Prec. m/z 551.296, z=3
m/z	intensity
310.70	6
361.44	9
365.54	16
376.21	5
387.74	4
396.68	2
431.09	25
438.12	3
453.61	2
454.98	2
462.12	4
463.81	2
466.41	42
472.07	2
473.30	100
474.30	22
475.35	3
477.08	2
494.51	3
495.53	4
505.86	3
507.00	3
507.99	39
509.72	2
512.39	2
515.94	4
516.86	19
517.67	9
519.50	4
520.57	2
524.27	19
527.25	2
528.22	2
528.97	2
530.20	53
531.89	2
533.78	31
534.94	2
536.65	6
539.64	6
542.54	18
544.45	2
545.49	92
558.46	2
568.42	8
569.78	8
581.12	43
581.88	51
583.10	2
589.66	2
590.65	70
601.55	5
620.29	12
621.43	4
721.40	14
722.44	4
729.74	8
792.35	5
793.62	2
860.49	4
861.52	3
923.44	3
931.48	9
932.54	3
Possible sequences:
#1 [+229.1629]-AHYQMATM[+15.9949]PK[+229.1629]	0.99
Molecular formula: C67[13C]8H120N16[15N]2O19S2
Protein: Uncharacterized protein YMR178W (YMR178W, Q03219)
Organism: Saccharomyces cerevisiae
Order not shown by the fragments: A1-Q4
Fragment matches: 310.70 = y3 2+ | 361.44 = y4 2+ | 365.54 = b4 2+ | 376.21 = y1 | 396.68 = y5 2+ | 431.09 = b5 2+ | 466.41 = b6 2+ | 473.30 = y2 | 474.30 = y2 iso1 | 507.99 = b7-H2O 2+ | 516.86 = b7 2+ | 545.49 = prec-H2O 3+ | 590.65 = b8 2+ | 620.29 = y3 | 621.43 = y3 iso1 | 721.40 = y4 | 722.44 = y4 iso1 | 792.35 = y5 | 860.49 = b5 | 923.44 = y6 | 931.48 = b6 | 932.54 = b6 iso1

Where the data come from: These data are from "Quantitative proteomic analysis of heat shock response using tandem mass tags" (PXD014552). The sample is from Saccharomyces cerevisiae. Expect fragment mass errors of up to 0.5 m/z.